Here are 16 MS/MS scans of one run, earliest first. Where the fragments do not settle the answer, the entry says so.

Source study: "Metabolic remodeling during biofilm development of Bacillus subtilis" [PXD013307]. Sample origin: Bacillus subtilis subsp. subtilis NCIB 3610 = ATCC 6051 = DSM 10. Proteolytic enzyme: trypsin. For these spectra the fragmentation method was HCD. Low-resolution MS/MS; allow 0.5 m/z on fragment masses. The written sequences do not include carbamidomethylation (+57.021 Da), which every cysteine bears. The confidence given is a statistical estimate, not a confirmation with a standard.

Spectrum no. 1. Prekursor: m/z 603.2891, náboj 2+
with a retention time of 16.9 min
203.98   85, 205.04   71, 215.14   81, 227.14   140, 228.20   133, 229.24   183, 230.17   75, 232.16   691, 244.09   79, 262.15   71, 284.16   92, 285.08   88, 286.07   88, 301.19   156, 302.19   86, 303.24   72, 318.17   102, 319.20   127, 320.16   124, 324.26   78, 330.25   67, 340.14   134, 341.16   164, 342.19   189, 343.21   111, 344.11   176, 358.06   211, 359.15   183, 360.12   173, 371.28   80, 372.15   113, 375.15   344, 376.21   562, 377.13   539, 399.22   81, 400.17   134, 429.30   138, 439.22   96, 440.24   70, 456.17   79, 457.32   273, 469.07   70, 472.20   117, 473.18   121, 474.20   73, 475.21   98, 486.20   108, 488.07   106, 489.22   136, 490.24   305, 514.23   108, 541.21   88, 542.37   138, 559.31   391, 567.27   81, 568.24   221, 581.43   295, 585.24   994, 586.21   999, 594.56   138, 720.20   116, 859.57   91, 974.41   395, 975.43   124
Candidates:
1. TIRDGMGQN(+0.98)GR, likely, 65%
Ion assignments: {"232.16": "y2", "475.21": "y4", "720.20": "y7", "215.14": "b2", "371.28": "b3", "486.20": "b4", "859.57": "b8", "974.41": "b9", "330.25": "y3-NH3", "469.07": "b4-NH3", "594.56": "precursor-H2O++", "975.43": "b9 isotope"}

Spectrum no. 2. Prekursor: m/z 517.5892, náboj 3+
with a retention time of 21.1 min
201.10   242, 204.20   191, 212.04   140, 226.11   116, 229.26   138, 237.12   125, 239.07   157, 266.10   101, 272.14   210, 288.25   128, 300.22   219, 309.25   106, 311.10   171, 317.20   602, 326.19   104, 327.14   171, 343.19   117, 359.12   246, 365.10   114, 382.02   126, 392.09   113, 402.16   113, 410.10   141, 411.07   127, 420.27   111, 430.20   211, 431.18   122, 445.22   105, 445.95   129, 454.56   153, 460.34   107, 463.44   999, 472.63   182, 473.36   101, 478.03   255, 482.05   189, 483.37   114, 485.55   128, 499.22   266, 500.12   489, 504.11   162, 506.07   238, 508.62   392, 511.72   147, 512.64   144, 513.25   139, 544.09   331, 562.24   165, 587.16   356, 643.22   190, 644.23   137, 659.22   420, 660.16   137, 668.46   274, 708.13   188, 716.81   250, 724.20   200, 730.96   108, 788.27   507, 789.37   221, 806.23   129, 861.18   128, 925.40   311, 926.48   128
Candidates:
1. TNQ(-17.03)TVVHEDNAAIR, possible, 60%
2. TN(-17.03)QTVVHEDNAAIR, unlikely, 15%
Localization is not certain.
Ion assignments (top candidate): {"359.12": "y3", "430.20": "y4", "544.09": "y5", "659.22": "y6", "788.27": "y7", "925.40": "y8", "463.44": "y8++", "562.24": "y10++", "668.46": "y12++", "382.02": "b7++", "410.10": "b4-H2O", "511.72": "precursor-H2O+++", "660.16": "y6 isotope", "789.37": "y7 isotope", "926.48": "y8 isotope"}

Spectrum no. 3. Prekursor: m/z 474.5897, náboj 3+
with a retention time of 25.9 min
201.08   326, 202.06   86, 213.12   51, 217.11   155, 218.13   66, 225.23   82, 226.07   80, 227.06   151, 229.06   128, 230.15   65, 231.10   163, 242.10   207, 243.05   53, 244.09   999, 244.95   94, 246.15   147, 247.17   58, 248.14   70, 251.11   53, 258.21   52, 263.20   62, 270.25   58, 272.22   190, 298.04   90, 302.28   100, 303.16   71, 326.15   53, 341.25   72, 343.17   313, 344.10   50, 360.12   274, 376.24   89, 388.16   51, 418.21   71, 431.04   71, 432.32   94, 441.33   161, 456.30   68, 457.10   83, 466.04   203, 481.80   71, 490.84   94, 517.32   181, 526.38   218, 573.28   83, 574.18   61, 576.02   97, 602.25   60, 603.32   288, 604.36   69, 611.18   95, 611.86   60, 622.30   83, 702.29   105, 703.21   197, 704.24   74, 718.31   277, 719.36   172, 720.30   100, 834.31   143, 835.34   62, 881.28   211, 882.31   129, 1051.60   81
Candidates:
1. SLAVAVYN(+0.98)HYKR, confident, 99%
Molecular formula: C65H100N18O18; Matched intensity: 46%; Bonds covered: 8 of 11; Order not shown by the fragments: S1-L2, Y10-R12
Ion assignments: {"466.04": "y3", "603.32": "y4", "302.28": "y4++", "718.31": "y5", "881.28": "y6", "441.33": "y6++", "490.84": "y7++", "1051.60": "y8", "526.38": "y8++", "576.02": "y9++", "611.18": "y10++", "201.08": "b2", "272.22": "b3", "244.09": "a3", "343.17": "a4", "604.36": "y4 isotope", "882.31": "y6 isotope"}

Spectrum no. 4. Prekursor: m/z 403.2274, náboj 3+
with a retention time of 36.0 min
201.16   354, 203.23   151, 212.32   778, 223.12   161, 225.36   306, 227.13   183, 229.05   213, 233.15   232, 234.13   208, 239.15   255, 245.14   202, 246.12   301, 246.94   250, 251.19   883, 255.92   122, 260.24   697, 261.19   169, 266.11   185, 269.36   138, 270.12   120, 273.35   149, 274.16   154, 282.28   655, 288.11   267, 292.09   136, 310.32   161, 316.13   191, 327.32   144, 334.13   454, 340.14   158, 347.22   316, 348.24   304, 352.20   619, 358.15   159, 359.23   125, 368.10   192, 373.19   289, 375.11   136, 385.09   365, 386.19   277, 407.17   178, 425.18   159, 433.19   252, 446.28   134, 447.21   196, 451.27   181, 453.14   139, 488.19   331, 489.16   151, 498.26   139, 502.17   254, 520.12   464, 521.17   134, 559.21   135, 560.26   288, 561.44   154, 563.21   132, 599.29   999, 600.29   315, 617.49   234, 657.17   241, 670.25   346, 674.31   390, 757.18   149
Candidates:
1. LHTVS(-18.01)AEDLLK, possible, 50%
2. LHTVSAE(-18.01)DLLK, unlikely, 20%
3. LHT(-18.01)VSAEDLLK, unlikely, 15%
Localization is not certain.
Ion assignments (top candidate): {"260.24": "y2", "373.19": "y3", "488.19": "y4", "251.19": "b2", "352.20": "b3", "451.27": "b4", "520.12": "b5", "233.15": "b2-H2O", "433.19": "b4-H2O", "223.12": "a2", "521.17": "b5 isotope"}

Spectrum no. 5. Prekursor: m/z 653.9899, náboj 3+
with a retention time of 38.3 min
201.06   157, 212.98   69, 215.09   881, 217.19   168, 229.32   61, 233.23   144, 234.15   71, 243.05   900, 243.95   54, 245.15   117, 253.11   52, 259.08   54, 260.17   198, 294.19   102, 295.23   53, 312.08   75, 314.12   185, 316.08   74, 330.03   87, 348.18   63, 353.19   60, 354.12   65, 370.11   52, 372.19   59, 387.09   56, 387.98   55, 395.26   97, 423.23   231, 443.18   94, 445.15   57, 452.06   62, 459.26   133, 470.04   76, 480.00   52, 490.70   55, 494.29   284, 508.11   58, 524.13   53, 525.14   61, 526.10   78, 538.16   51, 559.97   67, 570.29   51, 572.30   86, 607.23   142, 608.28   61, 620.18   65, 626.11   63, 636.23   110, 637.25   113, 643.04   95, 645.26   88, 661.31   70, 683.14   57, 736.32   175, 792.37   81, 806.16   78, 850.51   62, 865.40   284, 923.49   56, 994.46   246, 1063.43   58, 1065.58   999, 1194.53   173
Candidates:
1. GGVFKATAGLYEQ(+0.98)FGEER, likely, 70%
2. GGVFKATAGLYEQFGEER via the M+1 peak, unlikely, 20%
Either deamidation, or the instrument picked a heavier isotope.
Ion assignments (top candidate): {"217.19": "y3++", "637.25": "y5", "923.49": "y16++", "245.15": "b5++", "661.31": "b7", "395.26": "b9++", "1065.58": "b11", "1194.53": "b12", "443.18": "b10-NH3++ or b10-H2O++", "736.32": "y13++ or b14++", "865.40": "y15-NH3++ or y15-H2O++"}

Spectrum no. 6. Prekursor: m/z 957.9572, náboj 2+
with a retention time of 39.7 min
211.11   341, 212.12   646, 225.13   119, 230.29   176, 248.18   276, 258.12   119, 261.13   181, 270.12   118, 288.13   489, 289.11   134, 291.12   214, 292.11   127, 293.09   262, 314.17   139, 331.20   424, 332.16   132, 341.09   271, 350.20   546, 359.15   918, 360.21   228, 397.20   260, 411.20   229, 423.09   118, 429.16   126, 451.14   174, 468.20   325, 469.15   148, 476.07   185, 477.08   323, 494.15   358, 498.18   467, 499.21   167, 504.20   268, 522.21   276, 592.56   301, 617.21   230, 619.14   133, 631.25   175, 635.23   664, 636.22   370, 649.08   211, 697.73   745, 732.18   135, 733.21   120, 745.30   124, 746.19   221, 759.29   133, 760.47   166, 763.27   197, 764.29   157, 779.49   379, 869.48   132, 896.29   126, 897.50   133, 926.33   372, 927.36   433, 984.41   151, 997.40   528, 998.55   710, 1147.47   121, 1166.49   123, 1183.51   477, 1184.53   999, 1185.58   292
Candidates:
1. ATGEYPIWAYQHSYTK, confident, 99%
Molecular formula: C90H123N21O26; Matched intensity: 39%; Bonds covered: 11 of 15; Order not shown by the fragments: A1-E4, T15-K16
Ion assignments: {"248.18": "y2", "411.20": "y3", "498.18": "y4", "635.23": "y5", "763.27": "y6", "926.33": "y7", "997.40": "y8", "1183.51": "y9", "592.56": "y9++", "359.15": "b4", "522.21": "b5", "619.14": "b6", "732.18": "b7", "617.21": "y5-H2O", "745.30": "y6-H2O", "1166.49": "y9-NH3", "212.12": "b3-H2O", "341.09": "b4-H2O", "504.20": "b5-H2O", "494.15": "a5", "360.21": "b4 isotope"}

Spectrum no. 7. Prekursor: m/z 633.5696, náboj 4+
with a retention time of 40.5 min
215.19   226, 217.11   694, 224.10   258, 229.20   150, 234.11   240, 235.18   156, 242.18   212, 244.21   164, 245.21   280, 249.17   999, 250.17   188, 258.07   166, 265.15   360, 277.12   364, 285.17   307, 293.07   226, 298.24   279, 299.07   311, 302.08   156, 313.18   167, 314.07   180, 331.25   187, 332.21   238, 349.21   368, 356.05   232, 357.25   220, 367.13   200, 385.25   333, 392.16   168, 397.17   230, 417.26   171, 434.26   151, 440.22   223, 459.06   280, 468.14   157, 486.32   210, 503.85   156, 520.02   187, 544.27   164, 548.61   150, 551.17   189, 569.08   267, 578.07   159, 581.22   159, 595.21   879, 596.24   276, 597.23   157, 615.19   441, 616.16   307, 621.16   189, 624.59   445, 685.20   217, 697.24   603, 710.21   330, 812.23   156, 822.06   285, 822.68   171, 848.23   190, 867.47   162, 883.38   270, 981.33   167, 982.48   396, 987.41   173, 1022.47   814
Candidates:
1. LYYEGDGVYKQEVYLDPIHTK via the M+1 peak, likely, 75%
Ion assignments: {"385.25": "y3", "595.21": "y5", "298.24": "y5++", "710.21": "y6", "981.33": "y17++", "277.12": "b2", "440.22": "b3", "569.08": "b4", "367.13": "y3-H2O", "551.17": "b4-H2O", "249.17": "a2", "596.24": "y5 isotope"}

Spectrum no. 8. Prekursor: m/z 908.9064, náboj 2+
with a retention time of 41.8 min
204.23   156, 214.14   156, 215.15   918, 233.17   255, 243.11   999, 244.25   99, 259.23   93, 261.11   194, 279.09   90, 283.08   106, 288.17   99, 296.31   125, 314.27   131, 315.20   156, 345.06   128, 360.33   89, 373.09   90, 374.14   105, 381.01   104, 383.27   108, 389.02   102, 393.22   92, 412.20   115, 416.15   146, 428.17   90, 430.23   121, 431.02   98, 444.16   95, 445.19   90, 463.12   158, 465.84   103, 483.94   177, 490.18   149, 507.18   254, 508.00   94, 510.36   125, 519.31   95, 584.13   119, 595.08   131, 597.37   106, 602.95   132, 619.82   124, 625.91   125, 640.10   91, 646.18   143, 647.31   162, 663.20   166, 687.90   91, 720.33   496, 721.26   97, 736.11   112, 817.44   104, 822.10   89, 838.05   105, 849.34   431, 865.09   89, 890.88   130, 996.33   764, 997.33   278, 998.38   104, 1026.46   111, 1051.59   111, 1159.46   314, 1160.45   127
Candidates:
1. LEANDDYFEGRPYLD, confident, 99%
Molecular formula: C81H113N19O29; Matched intensity: 46%; Bonds covered: 8 of 14; Order not shown by the fragments: L1-E2, A3-N4, P12-D15
Ion assignments: {"507.18": "y4", "663.20": "y5", "720.33": "y6", "849.34": "y7", "996.33": "y8", "1159.46": "y9", "243.11": "b2", "428.17": "b4", "640.10": "b6-H2O", "215.15": "a2", "508.00": "y4 isotope", "721.26": "y6 isotope", "997.33": "y8 isotope", "1160.45": "y9 isotope"}

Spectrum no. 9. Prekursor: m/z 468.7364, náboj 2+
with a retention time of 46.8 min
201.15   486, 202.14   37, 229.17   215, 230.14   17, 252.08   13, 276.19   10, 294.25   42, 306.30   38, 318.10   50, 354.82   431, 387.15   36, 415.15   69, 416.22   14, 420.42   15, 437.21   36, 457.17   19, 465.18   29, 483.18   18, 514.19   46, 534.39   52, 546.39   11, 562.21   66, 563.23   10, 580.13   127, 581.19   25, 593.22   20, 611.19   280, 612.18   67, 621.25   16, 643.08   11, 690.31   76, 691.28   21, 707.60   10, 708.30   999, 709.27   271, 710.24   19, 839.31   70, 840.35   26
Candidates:
1. PMPPGYFK, confident, 99%
Molecular formula: C46H65N9O10S; Matched intensity: 81%; Bonds covered: 5 of 7; Order not shown by the fragments: G5-Y6, F7-K8
Ion assignments: {"294.25": "y2", "514.19": "y4", "611.19": "y5", "306.30": "y5++", "708.30": "y6", "354.82": "y6++", "839.31": "y7", "229.17": "b2", "593.22": "y5-H2O", "690.31": "y6-H2O", "201.15": "a2", "612.18": "y5 isotope", "709.27": "y6 isotope", "840.35": "y7 isotope"}

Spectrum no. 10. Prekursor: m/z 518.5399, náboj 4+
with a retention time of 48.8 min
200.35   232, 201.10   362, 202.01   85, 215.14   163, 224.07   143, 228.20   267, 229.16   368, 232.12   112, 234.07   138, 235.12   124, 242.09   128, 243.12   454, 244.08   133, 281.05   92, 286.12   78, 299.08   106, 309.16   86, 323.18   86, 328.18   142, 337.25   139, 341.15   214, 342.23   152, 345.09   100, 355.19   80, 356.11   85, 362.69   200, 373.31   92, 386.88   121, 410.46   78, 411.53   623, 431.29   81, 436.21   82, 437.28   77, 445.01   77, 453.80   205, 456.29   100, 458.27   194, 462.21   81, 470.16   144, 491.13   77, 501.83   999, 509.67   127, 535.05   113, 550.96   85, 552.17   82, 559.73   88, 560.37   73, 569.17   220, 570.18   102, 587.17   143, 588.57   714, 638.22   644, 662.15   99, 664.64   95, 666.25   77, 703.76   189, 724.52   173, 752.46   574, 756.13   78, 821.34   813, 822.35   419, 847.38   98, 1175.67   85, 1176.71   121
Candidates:
1. NLIEVPMVGTT(-18.01)IPHEIIGR, possible, 60%
2. NLIEVPMVGT(-18.01)TIPHEIIGR, unlikely, 25%
Localization is not certain.
Ion assignments (top candidate): {"232.12": "y2", "345.09": "y3", "458.27": "y4", "587.17": "y5", "724.52": "y6", "362.69": "y6++", "821.34": "y7", "411.53": "y7++", "509.67": "y9++", "559.73": "y10++", "1175.67": "y11", "588.57": "y11++", "638.22": "y12++", "703.76": "y13++", "501.83": "y14+++", "228.20": "b2", "341.15": "b3", "470.16": "b4", "666.25": "b6", "328.18": "y3-NH3", "323.18": "b3-H2O", "822.35": "y7 isotope"}

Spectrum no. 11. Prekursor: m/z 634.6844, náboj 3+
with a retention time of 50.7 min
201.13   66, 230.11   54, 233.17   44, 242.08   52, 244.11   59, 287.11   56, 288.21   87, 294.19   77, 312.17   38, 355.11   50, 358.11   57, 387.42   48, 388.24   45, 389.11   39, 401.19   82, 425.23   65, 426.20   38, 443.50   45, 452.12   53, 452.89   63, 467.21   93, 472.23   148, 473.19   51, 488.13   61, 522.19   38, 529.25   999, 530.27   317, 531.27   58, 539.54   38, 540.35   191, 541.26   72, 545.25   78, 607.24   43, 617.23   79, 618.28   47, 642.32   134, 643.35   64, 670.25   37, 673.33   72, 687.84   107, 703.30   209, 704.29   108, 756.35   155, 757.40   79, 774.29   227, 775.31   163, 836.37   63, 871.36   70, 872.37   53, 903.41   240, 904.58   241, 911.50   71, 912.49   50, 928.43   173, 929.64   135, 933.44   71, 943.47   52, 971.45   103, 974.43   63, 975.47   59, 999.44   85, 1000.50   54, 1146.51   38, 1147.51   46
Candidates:
1. K(+70.04)LLDYAEAGDNIGALLR, probable, 85%
Molecular formula: C85H140N22O27; Matched intensity: 62%; Bonds covered: 14 of 16; Order not shown by the fragments: K1-L2, L16-R17
Ion assignments: {"288.21": "y2", "401.19": "y3", "201.13": "y3++", "472.23": "y4", "529.25": "y5", "642.32": "y6", "756.35": "y7", "871.36": "y8", "928.43": "y9", "999.44": "y10", "312.17": "b2", "425.23": "b3", "540.35": "b4", "703.30": "b5", "774.29": "b6", "903.41": "b7", "452.12": "b7++", "974.43": "b8", "1146.51": "b10", "687.84": "b12++", "294.19": "b2-H2O", "473.19": "y4 isotope", "530.27": "y5 isotope", "541.26": "b4 isotope", "643.35": "y6 isotope", "704.29": "b5 isotope", "1000.50": "y10 isotope"}

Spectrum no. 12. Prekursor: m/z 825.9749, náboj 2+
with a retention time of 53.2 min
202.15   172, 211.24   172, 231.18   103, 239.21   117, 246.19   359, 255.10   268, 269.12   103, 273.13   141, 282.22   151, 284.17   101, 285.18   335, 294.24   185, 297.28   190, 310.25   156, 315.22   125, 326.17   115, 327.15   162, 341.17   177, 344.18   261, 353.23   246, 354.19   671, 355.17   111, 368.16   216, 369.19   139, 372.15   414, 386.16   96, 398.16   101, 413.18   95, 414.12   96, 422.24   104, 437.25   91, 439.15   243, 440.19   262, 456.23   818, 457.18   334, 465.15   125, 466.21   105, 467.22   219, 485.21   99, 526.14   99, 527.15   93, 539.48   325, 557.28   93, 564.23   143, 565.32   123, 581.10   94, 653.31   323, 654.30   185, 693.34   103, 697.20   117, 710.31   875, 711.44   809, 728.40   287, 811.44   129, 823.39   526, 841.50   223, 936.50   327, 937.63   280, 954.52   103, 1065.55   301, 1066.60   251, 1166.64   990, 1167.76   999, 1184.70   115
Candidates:
1. VANSITELIGNT(-18.01)PIVK, probable, 85%
Molecular formula: C74H127N19O23; Matched intensity: 50%; Bonds covered: 11 of 15; Order not shown by the fragments: V1-N3, P13-I14, V15-K16
Ion assignments: {"246.19": "y2", "456.23": "y4", "539.48": "y5", "653.31": "y6", "710.31": "y7", "823.39": "y8", "936.50": "y9", "1065.55": "y10", "1166.64": "y11", "285.18": "b3", "372.15": "b4", "485.21": "b5", "341.17": "y3-H2O", "693.34": "y7-NH3", "354.19": "b4-H2O", "467.22": "b5-H2O", "697.20": "b7-H2O", "811.44": "b8-NH3", "344.18": "a4", "457.18": "y4 isotope", "1066.60": "y10 isotope"}

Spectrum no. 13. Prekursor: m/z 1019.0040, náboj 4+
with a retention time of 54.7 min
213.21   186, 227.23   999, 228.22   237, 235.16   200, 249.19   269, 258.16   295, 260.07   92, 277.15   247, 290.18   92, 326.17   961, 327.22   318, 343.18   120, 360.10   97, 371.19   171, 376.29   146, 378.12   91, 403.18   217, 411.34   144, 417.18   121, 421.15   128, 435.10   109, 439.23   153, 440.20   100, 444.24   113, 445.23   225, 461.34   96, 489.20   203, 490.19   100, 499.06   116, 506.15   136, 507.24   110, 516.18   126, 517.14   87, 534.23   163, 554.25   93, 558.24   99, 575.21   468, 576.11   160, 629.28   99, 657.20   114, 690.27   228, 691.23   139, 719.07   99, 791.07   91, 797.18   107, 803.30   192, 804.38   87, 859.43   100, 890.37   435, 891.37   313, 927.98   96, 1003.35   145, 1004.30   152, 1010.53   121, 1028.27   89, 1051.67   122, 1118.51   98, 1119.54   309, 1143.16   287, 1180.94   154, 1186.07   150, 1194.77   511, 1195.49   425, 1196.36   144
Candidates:
1. LYTGVLAGEQEYNFVPHVTVGQNLSDDEHSDVLGQLK via the M+1 peak, possible, 50%
2. LYTGVLAGEQEYN(+0.98)FVPHVTVGQNLSDDEHSDVLGQLK, unlikely, 20%
3. LYTGVLAGEQ(+0.98)EYNFVPHVTVGQNLSDDEHSDVLGQLK, unlikely, 10%
Ion assignments (top candidate): {"260.07": "y2", "445.23": "y4", "558.24": "y5", "657.20": "y6", "859.43": "y8", "927.98": "y17++", "1028.27": "y19++", "1194.77": "y22++", "277.15": "b2", "378.12": "b3", "435.10": "b4", "534.23": "b5", "371.19": "y3-NH3", "417.18": "b4-H2O", "516.18": "b5-H2O", "629.28": "b6-H2O", "249.19": "a2"}

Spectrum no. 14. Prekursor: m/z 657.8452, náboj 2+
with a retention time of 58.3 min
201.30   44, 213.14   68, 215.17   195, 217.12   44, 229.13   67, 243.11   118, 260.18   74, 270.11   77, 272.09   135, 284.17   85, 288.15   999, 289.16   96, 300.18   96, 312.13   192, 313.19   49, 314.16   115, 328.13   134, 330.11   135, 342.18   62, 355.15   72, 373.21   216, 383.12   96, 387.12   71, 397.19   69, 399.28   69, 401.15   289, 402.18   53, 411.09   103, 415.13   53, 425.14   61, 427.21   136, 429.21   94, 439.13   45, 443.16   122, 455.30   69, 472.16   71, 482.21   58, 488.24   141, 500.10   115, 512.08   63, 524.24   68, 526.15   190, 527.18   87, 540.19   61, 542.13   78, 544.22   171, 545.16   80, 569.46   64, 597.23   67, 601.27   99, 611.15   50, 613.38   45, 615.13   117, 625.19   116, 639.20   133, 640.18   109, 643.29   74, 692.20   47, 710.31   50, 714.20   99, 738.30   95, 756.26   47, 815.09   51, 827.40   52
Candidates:
1. TGEIVDVIDT(-18.01)IAS, possible, 40%
2. TGEIVDVIDTIAS(-18.01), possible, 40%
3. TGEIVDVID(-18.01)TIAS, unlikely, 10%
Localization is not certain.
Ion assignments (top candidate): {"373.21": "y4", "488.24": "y5", "601.27": "y6", "288.15": "b3", "401.15": "b4", "500.10": "b5", "615.13": "b6", "714.20": "b7", "827.40": "b8", "272.09": "y3-H2O", "355.15": "y4-H2O", "270.11": "b3-H2O", "383.12": "b4-H2O", "482.21": "b5-H2O", "597.23": "b6-H2O", "260.18": "a3", "472.16": "a5", "402.18": "b4 isotope"}

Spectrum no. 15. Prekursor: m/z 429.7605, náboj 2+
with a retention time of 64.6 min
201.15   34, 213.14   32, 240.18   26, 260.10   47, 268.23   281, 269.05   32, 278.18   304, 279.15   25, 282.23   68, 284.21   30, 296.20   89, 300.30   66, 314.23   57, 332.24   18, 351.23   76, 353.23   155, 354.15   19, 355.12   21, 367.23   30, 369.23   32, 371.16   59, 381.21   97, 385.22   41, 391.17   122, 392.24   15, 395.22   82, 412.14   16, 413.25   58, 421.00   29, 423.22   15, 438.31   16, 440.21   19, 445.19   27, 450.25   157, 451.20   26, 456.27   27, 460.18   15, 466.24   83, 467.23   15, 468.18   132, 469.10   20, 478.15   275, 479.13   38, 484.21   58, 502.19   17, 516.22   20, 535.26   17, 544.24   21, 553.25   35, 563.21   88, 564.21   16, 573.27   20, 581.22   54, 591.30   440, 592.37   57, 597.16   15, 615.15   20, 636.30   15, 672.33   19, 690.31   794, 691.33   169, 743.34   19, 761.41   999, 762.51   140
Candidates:
1. PAVLSLMK, confident, 99%
Molecular formula: C39H71N9O10S; Matched intensity: 78%; Bonds covered: 6 of 7; Order not shown by the fragments: M7-K8
Ion assignments: {"278.18": "y2", "391.17": "y3", "478.15": "y4", "591.30": "y5", "296.20": "y5++", "690.31": "y6", "761.41": "y7", "268.23": "b3", "381.21": "b4", "468.18": "b5", "581.22": "b6", "260.10": "y2-H2O", "573.27": "y5-H2O", "450.25": "b5-H2O", "563.21": "b6-H2O", "240.18": "a3", "353.23": "a4", "392.24": "y3 isotope", "451.20": "b5-H2O isotope", "469.10": "b5 isotope", "479.13": "y4 isotope", "564.21": "b6-H2O isotope", "592.37": "y5 isotope", "691.33": "y6 isotope", "762.51": "y7 isotope"}

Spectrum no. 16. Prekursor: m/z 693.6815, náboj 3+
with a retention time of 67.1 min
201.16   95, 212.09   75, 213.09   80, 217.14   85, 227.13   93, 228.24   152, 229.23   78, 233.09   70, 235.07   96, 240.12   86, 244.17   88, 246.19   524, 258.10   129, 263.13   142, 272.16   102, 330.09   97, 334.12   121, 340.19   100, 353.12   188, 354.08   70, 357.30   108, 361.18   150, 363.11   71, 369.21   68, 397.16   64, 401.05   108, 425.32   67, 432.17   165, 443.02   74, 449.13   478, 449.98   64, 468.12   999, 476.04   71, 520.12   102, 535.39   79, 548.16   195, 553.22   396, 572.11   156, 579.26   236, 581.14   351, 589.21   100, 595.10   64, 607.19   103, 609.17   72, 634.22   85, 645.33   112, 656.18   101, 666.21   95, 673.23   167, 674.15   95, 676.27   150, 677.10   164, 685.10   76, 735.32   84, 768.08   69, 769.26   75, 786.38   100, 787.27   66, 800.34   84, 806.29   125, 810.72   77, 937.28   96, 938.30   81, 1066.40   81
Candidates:
1. PNQGYLIVQEMAQMLSEK, probable, 90%
Molecular formula: C90H147N23O29S2; Matched intensity: 19%; Bonds covered: 12 of 17; Order not shown by the fragments: P1-N2, Y5-L6, V8-Q9, S16-K18
Ion assignments: {"363.11": "y3", "476.04": "y4", "607.19": "y5", "735.32": "y6", "806.29": "y7", "937.28": "y8", "1066.40": "y9", "212.09": "b2", "340.19": "b3", "397.16": "b4", "673.23": "b6", "786.38": "b7", "572.11": "b10++", "258.10": "y2-H2O", "656.18": "b6-NH3", "769.26": "b7-NH3", "674.15": "b6 isotope"}